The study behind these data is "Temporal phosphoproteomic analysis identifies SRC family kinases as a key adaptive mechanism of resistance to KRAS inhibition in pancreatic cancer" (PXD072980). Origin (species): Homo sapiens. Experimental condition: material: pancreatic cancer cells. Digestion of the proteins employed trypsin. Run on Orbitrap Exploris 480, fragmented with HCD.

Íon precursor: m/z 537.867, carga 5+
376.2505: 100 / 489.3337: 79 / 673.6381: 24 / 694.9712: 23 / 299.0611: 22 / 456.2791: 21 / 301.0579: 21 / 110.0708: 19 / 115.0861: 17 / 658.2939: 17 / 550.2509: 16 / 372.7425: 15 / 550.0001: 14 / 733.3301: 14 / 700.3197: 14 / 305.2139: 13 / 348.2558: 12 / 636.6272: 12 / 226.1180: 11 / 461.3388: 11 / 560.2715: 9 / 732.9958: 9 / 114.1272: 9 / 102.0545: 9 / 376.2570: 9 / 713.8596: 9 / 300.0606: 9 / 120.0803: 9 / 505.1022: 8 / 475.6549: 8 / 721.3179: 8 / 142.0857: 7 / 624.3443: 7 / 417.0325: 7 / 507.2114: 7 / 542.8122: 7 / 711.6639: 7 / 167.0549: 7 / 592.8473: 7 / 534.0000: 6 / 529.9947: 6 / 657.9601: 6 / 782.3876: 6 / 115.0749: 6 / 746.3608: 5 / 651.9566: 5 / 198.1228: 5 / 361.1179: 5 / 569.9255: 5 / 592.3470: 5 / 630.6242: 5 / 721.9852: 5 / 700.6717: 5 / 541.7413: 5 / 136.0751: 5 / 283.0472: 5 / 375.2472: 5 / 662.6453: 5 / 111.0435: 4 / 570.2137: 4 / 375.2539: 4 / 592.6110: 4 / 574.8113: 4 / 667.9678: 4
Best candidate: [TMTpro]-ALPQNDDHY[Phospho]VM[Oxidation]QEHRK[TMTpro] (very likely)
Modifications: a TMTpro tag on the N-terminus, phosphorylation on Y9, oxidation on M11 and a TMTpro tag on K16; Bond coverage: 6 of 15; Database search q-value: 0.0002; Source protein: Activated CDC42 kinase 1 (TNK2, Q07912); Residues: 276-291; Protein's organism: Homo sapiens; Measured neutral mass: 2684.299 Da; Residues the ladder does not order: P3-Q4, N5-Y9, M11-E13, H14-K16
Ions assigned: 376.2505 -> b1 | 489.3337 -> b2 | 110.0708 -> imm(H) | 372.7425 -> y3 2+ | 733.3301 -> y14 3+ M+1 | 305.2139 -> intact tag | 348.2558 -> a1 | 461.3388 -> a2 | 732.9958 -> y14 3+ | 102.0545 -> imm(E) | 624.3443 -> y7 2+ | 542.8122 -> y6-CH4SO 2+ | 592.8473 -> y7-CH4SO 2+ M+1 | 657.9601 -> y12 3+ | 592.3470 -> y7-CH4SO 2+ | 136.0751 -> imm(Y) | 570.2137 -> int. PQNDD | 574.8113 -> y6 2+